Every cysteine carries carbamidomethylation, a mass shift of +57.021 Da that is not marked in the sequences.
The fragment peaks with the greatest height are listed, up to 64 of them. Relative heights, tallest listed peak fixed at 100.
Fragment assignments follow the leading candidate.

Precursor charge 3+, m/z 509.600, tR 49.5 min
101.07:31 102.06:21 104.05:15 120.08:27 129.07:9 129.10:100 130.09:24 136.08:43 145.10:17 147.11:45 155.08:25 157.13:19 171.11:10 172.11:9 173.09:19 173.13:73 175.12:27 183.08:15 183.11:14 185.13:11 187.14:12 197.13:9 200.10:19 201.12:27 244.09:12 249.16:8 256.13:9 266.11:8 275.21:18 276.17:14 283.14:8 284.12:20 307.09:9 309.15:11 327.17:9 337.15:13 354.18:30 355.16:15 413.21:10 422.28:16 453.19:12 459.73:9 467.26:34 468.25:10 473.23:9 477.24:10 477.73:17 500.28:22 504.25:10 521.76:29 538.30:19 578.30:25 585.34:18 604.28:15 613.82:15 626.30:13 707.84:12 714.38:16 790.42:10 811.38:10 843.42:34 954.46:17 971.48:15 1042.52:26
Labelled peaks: 147.11 [y1 +K], 275.21 [y2 +K], 422.28 [y3 +F], 585.34 [y4 +Y], 714.38 [y5 +E], 843.42 [y6 +E], 971.48 [y7 +Q], 1042.52 [y8 +A], 521.76 [y8 2+], 578.30 [y9 2+ +L], 613.82 [y10 2+ +A], 200.10 [b2 +QA], 129.10 [y1-H2O], 130.09 [y1-NH3], 413.21 [y6-H2O 2+], 954.46 [y7-NH3], 477.24 [y7-H2O 2+], 477.73 [y7-NH3 2+], 183.08 [b2-NH3], 283.14 [b3-H2O], 284.12 [b3-NH3], 354.18 [b4-H2O], 355.16 [b4-NH3], 467.26 [b5-H2O], 538.30 [b6-H2O], 101.07 [a1], 172.11 [a2], 145.10 [internal AT-CO], 155.08 [internal AT-H2O], 157.13 [internal AL-CO], 173.09 [internal AT], 185.13 [internal AL], 276.17 [internal FK], 102.06 [imm. E], 120.08 [imm. F], 136.08 [imm. Y]
Candidate sequences: {"QATALAQEEYFKK": 0.99}
Modifications: none; Elemental formula: C69H107N17O22; Theoretical neutral mass: 1525.7777 Da; Cleavages seen: 11 of 12; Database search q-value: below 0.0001; Observed mass: 1525.778 Da; Residues the ladder does not order: Q1-A2

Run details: The sample material stems from Marchantia polymorpha. Sample conditions: run type: fraction series; material: thallus with rhizoids; pooled conditions: Tak-1, Tak-2, Mpfer-1, Mpmri-1; extract: strong cation exchange fractionation; fraction: SCX fraction 8. Protease used: trypsin. Fragmentation was carried out by HCD, with Q Exactive Plus as the instrument.